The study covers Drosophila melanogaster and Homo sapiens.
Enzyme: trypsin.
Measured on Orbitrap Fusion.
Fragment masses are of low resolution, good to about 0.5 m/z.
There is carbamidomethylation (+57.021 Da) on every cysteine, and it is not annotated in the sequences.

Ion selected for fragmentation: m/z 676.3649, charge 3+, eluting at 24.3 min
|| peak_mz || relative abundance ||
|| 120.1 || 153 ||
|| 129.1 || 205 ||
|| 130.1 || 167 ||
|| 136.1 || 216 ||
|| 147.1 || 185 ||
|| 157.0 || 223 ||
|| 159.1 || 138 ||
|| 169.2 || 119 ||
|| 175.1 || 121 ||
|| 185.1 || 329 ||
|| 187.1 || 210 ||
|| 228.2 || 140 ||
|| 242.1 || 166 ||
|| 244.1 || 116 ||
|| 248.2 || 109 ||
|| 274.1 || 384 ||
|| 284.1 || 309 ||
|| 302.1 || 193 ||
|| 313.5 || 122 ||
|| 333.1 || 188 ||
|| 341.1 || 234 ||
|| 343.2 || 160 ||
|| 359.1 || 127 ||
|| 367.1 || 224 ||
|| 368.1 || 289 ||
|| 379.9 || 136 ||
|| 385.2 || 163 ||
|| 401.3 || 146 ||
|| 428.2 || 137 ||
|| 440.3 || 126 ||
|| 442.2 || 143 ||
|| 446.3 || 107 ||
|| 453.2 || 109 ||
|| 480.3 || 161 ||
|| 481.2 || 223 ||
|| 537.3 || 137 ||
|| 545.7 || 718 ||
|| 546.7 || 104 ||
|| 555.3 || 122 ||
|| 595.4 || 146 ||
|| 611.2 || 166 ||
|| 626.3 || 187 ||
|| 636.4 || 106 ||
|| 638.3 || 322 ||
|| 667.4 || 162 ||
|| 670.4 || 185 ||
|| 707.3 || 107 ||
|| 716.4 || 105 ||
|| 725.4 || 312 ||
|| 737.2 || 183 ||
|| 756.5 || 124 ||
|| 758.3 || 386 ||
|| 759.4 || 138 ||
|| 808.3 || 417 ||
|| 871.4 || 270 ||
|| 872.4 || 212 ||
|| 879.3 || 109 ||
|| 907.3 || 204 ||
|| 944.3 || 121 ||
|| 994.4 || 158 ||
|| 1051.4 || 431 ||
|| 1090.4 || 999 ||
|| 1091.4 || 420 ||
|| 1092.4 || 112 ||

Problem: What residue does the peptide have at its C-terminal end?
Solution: Lysine, i.e. K.

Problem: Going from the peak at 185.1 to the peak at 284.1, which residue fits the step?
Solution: The match is valine (V): gap 99.0, residue mass 99.1.

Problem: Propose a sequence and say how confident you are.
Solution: SPVTIQVLVPNSDKSEWK
Confidence: 99%

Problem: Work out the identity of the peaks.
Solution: 129.1 is y1-H2O, 147.1 is y1, 157.0 is a2, 159.1 is immonium W, 185.1 is b2, 284.1 is b3, 333.1 is y2, 367.1 is b4-H2O, 385.2 is b4, 440.3 is y7^2, 480.3 is b5-H2O, 545.7 is y9^2, 595.4 is y10^2, 626.3 is b6, 670.4 is prec-H2O^3, 725.4 is b7, 879.3 is y7, 1090.4 is y9, 1091.4 is y9 isotope

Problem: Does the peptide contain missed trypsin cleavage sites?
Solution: Missed cleavages: 1; C-terminal to K14.